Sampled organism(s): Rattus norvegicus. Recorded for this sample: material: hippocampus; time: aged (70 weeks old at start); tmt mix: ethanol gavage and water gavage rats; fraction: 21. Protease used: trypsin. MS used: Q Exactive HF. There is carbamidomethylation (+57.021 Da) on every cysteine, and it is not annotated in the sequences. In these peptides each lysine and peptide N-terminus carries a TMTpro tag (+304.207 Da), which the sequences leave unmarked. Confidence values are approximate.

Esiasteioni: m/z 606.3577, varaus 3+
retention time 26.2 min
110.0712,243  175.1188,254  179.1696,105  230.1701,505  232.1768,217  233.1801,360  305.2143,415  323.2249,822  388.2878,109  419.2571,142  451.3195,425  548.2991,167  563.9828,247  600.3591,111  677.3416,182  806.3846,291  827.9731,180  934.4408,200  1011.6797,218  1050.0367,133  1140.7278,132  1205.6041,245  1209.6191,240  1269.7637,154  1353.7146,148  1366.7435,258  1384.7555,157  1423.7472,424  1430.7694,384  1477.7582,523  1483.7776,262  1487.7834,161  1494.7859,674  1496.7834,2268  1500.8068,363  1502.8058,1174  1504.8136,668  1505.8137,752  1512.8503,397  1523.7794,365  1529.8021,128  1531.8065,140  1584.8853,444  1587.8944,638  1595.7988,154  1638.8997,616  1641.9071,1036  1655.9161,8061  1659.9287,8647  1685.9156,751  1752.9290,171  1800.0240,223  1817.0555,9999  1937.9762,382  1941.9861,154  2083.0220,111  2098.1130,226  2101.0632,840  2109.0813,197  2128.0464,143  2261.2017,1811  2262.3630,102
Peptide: NEEEQKK, 0.90
Formula: C60[13C]21H136N14[15N]6O25
Precursor error: +0.0 ppm
Cleavages seen: 6 of 6
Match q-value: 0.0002
Order not shown by the fragments: none
Marked peaks:
305.21	intact tag
419.26	b1
451.32	y1
548.30	b2
600.36	p-H2O^3+
677.34	b3
806.38	b4
934.44	b5
1011.68	y3
1140.73	y4
1269.76	y5
1366.74	b6
1817.06	p